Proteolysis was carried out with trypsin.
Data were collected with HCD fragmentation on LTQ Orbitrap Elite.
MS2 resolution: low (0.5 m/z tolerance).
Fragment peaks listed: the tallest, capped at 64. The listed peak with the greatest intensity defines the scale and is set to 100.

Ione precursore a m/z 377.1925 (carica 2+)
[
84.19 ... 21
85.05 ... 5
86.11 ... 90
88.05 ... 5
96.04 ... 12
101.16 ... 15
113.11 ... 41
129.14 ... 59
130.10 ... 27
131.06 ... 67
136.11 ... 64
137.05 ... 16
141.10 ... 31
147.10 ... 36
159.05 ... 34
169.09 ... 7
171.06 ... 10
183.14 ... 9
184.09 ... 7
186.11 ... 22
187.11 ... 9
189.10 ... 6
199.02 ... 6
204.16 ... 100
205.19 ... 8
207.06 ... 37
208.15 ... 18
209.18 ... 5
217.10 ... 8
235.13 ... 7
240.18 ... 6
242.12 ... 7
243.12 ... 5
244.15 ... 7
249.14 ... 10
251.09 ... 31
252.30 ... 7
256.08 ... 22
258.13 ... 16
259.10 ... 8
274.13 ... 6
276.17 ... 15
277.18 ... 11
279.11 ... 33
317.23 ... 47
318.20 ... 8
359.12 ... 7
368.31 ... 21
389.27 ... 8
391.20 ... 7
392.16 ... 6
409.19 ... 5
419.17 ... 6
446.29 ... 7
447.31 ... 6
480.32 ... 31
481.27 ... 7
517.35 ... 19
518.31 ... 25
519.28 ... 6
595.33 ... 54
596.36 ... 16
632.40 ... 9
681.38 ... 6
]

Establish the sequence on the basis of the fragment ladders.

The neutral mass is 752.370 Da for the 2+ precursor at m/z 377.1925.

In the y series, reading runs from the C-terminus and begins at water plus a proton (19.018):
y1 147.10: +128.08 = K/Q
y2 204.16: +57.06 = G
y3 317.23: +113.07 = L/I
y4 480.32: +163.09 = Y
y5 595.33: +115.01 = D
MH+ exceeds the last y ion by 158.05, corresponding to a gap that could be A + S, or G + T

From the N-terminus, the b series, with one proton (1.007) as its origin:
b2 159.05: +158.04 = a gap that could be A + S, or G + T
b3 274.13: +115.08 = D

The steps fix (158.04 Da)DYLG(K/Q), where a mass stands for residues that they leave open. L = Leu or Ile.

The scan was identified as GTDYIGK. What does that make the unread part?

- GT: calculated 158.069, observed 158.04
Calculated mass 752.370 Da; observed 752.370 Da.

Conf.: almost certain
Assignments: y(2) (204.16), L/I immonium (86.11), a(2) (131.06), Y immonium (136.11), y(1)-H2O (129.14), y(5) (595.33), y(3) (317.23), y(1) (147.10), b(2) (159.05), b(2)-H2O (141.10), y(4) (480.32), y(2)-H2O (186.11), b(3)-H2O (256.08), precursor-H2O^2 (368.31), y(5) iso1 (596.36), y(4) iso1 (481.27), b(3) (274.13), b(4)-H2O (419.17), a(4) (409.19)